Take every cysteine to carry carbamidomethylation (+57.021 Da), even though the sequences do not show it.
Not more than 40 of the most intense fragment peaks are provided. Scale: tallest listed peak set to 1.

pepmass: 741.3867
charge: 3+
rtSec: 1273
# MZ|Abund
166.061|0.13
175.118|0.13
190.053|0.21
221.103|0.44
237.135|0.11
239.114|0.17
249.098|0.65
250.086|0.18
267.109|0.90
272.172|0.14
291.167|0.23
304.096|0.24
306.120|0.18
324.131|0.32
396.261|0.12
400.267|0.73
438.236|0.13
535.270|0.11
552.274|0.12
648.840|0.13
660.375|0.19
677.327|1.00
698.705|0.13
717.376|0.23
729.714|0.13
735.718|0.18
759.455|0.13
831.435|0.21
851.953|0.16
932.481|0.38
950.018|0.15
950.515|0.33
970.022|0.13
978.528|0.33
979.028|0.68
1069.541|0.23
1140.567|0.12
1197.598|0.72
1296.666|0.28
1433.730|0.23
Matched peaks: 175.118 [y1]; 272.172 [y2]; 400.267 [y3]; 831.435 [y7]; 932.481 [y8]; 1069.541 [y9]; 535.270 [y9²⁺]; 1140.567 [y10]; 1197.598 [y11]; 1296.666 [y12]; 648.840 [y12²⁺]; 1433.730 [y13]; 851.953 [y16²⁺]; 950.018 [y18²⁺]; 978.528 [y19²⁺]; 267.109 [b2]; 324.131 [b3]; 970.022 [y19-NH3²⁺]; 249.098 [b2-H2O]; 306.120 [b3-H2O]; 239.114 [a2]; 735.718 [parent-NH3³⁺]; 237.135 [internal-VH]; 979.028 [y19²⁺ 13C]
Proposed peptide: EHGPVGLVHVGAHTNTTDKPR (0.99)
Share of listed intensity explained: 65%; Backbone bonds with an ion: 13 of 20; Organism: Mus musculus

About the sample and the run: organism=Mus musculus. Recorded for this sample: material: liver; extract: carbamyl-lysine peptide immunoenrichment. Protease: trypsin. MS/MS on Orbitrap Fusion Lumos, fragmentation by HCD.